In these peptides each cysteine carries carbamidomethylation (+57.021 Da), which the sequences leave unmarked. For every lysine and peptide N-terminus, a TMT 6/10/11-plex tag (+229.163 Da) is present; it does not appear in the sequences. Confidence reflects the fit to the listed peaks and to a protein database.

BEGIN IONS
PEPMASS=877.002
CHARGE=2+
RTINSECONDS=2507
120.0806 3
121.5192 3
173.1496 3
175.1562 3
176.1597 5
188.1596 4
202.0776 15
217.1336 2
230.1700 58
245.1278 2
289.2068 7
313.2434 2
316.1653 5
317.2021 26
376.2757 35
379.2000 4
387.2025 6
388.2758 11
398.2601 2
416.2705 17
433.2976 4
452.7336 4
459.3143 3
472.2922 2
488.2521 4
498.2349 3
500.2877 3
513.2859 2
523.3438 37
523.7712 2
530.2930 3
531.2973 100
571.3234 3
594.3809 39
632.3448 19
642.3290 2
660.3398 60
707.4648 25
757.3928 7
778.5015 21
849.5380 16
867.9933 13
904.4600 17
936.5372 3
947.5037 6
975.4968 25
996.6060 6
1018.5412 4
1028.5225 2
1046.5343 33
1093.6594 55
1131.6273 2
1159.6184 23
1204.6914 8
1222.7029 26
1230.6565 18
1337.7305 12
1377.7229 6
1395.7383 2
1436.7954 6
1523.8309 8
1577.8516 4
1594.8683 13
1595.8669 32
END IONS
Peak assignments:
  376.2757 y1 +K
  523.3438 y2 +F
  594.3809 y3 +A
  707.4648 y4 +L
  778.5015 y5 +A
  849.5380 y6 +A
  996.6060 y7 +F
  1093.6594 y8 +P
  1222.7029 y9 +E
  1337.7305 y10 +D
  1436.7954 y11 +V
  317.2021 b1 +S
  416.2705 b2 +V
  531.2973 b3 +D
  660.3398 b4 +E
  757.3928 b5 +P
  904.4600 b6 +F
  975.4968 b7 +A
  1046.5343 b8 +A
  1159.6184 b9 +L
  1230.6565 b10 +A
  1377.7229 b11 +F
  1204.6914 y9-H2O
  398.2601 b2-H2O
  513.2859 b3-H2O
  642.3290 b4-H2O
  1028.5225 b8-H2O
  289.2068 a1
  388.2758 a2
  632.3448 a4
  947.5037 a7
  1018.5412 a8
  1131.6273 a9
  867.9933 precursor-H2O++
  217.1336 internal PF-CO
  245.1278 internal PF
  316.1653 internal PFA
  387.2025 internal PFAA
  500.2877 internal PFAAL
  571.3234 internal PFAALA
  120.0806 immonium F
  230.1700 whole tag
ID: SVDEPFAALAFK, 99%
Chemical formula: C77[13C]8H131N15[15N]2O22
Intensity explained: 86%
Bond coverage: 11 of 11
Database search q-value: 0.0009
Neutral mass: 1751.989 Da
Termini: one end was not made by the enzyme

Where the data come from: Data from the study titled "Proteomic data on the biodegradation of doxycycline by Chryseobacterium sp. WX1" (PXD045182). The biological source of the sample is Chryseobacterium sp. P567. Recorded for this sample: strain: WX1; material: cells; time: 24 h; medium: doxycycline degradation medium. The proteins underwent trypsin digestion. Run on Orbitrap Exploris 480, fragmented with HCD.